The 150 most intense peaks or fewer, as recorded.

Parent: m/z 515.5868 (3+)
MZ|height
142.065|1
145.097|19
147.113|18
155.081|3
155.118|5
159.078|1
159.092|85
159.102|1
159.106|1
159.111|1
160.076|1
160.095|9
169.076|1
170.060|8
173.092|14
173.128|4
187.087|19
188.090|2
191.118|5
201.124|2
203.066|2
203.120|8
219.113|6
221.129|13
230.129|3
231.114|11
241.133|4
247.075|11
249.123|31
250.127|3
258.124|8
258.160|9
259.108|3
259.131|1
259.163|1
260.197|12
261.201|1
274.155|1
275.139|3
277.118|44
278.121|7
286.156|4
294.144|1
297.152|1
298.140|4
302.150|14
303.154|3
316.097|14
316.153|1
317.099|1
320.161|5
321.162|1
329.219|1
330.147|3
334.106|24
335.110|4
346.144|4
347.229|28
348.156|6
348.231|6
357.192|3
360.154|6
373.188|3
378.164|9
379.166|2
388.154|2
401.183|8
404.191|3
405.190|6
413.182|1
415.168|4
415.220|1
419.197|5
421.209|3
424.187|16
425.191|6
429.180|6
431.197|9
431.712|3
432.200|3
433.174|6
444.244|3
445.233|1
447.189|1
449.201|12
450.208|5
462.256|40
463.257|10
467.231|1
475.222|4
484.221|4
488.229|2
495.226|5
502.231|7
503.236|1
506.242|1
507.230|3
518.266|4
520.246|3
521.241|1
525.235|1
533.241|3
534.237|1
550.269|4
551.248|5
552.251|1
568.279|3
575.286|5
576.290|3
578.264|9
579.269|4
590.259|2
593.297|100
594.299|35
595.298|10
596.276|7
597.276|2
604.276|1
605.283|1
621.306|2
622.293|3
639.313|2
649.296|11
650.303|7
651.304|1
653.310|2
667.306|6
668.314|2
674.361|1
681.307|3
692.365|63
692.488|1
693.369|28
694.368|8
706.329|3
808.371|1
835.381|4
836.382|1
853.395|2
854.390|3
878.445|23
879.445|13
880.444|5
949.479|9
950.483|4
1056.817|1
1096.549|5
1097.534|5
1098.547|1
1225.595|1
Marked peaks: 145.10 = a2+, 147.11 = y1+, 155.08 = b2-H2O+, 159.09 = imm W, 173.09 = b2+, 173.13 = int(SL-CO), 191.12 = int(FA-CO), 201.12 = int(SL), 203.07 = int(DS), 219.11 = int(FA), 221.13 = int(TF-CO), 230.13 = int(AW-CO), 231.11 = int(TF-H2O), 247.08 = int(MD), 249.12 = int(TF), 250.13 = int(TF) iso1, 258.12 = int(AW), 258.16 = int(WV-CO), 259.11 = int(FE-H2O), 259.16 = int(WV-CO) iso1, 260.20 = y2+, 261.20 = y2+ iso1, 277.12 = int(FE), 278.12 = int(FE) iso1, 286.16 = int(WV), 297.15 = y5++, 302.15 = b3-H2O+, 303.15 = b3-H2O+ iso1, 316.10 = int(MDS-H2O), 317.10 = int(MDS-H2O) iso1, 320.16 = b3+, 321.16 = b3+ iso1, 329.22 = y3-H2O+, 330.15 = int(EFA-H2O), 334.11 = int(MDS), 335.11 = int(MDS) iso1, 346.14 = int(VMD), 347.23 = y3+, 348.16 = int(EFA), 348.23 = y3+ iso1, 357.19 = int(AWV), 360.15 = int(TFE-H2O), 378.16 = int(TFE), 379.17 = int(TFE) iso1, 405.19 = int(FAW), 421.21 = a4+, 424.19 = int(FEF), 425.19 = int(FEF) iso1, 431.20 = b4-H2O+, 432.20 = b4-H2O+ iso1, 433.17 = int(VMDS), 444.24 = y4-H2O+, 445.23 = y4-NH3+, 447.19 = int(MDSL), 449.20 = b4+, 450.21 = b4+ iso1, 462.26 = y4+, 463.26 = y4+ iso1, 495.23 = int(FEFA), 525.24 = int(TFEF), 534.24 = int(EFAW), 568.28 = a5+, 575.29 = y5-H2O+, 576.29 = y5-H2O+ iso1, 578.26 = b5-H2O+, 579.27 = b5-H2O+ iso1, 593.30 = y5+, 594.30 = y5+ iso1, 595.30 = y5+ iso2, 596.28 = b5+, 597.28 = b5+ iso1, 639.31 = a6+, 649.30 = b6-H2O+, 650.30 = b6-H2O+ iso1, 651.30 = b6-H2O+ iso2, 667.31 = b6+, 668.31 = b6+ iso1, 674.36 = y6-H2O+, 692.37 = y6+, 693.37 = y6+ iso1, 694.37 = y6+ iso2, 835.38 = b7-H2O+, 836.38 = b7-H2O+ iso1, 853.40 = b7+, 878.45 = y7+, 879.45 = y7+ iso1, 880.44 = y7+ iso2, 949.48 = y8+, 950.48 = y8+ iso1, 1096.55 = y9+, 1225.60 = y10+
Sequence: ATFEFAWVMDSLK, 99%
Calculated mass: 1543.7381 Da
Precursor error: +0.3 ppm
Source protein: Elongation factor 1-alpha (tuf, R9TAT2)
Protein positions: 51-63

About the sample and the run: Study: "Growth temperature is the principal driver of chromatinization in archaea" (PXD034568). Anaerobic 10-day cultures pelleted; PreOmics iST kit lysis, sonication, Trypsin/LysC digestion; 100 µg loaded. Label-free DDA on Q Exactive with nano- or micro-flow C18 LC, positive mode, HCD top-12/top-10. Sample details: organism: Methanomassiliicoccus luminyensis; strain: DSM 25720; material: cells; extract: whole cell extract; time: 10 days growth. The digest was prepared with trypsin. Spectra were recorded on Q Exactive using HCD fragmentation.